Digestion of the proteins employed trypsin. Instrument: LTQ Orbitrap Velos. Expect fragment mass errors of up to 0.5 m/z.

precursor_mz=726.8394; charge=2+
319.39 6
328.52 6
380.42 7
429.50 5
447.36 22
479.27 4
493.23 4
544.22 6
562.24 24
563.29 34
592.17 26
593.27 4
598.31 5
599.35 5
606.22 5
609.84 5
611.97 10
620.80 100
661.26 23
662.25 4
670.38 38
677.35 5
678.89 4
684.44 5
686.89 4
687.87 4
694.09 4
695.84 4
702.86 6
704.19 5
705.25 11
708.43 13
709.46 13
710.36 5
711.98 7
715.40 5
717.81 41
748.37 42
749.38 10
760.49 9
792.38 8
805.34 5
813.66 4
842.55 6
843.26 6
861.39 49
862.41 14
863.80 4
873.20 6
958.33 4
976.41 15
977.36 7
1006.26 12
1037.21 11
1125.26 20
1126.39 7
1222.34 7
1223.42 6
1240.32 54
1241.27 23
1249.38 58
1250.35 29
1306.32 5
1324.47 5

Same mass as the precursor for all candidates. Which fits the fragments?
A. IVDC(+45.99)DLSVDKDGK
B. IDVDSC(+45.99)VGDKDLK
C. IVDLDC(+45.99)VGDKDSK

Selected: A, IVDC(+45.99)DLSVDKDGK.

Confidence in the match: high
Identified fragments:
447.36  y4
562.24  y5
661.26  y6
748.37  y7
861.39  y8
976.41  y9
1125.26  y10
563.29  y10²⁺
1240.32  y11
620.80  y11²⁺
670.38  y12²⁺
592.17  b5
705.25  b6
792.38  b7
1006.26  b9
1249.38  b11
544.22  y5-H2O
958.33  y9-H2O
1222.34  y11-H2O
611.97  y11-H2O²⁺
717.81  prec-H2O²⁺
593.27  b5 13C
662.25  y6 13C
749.38  y7 13C
862.41  y8 13C
977.36  y9 13C
1126.39  y10 13C
1241.27  y11 13C
1250.35  b11 13C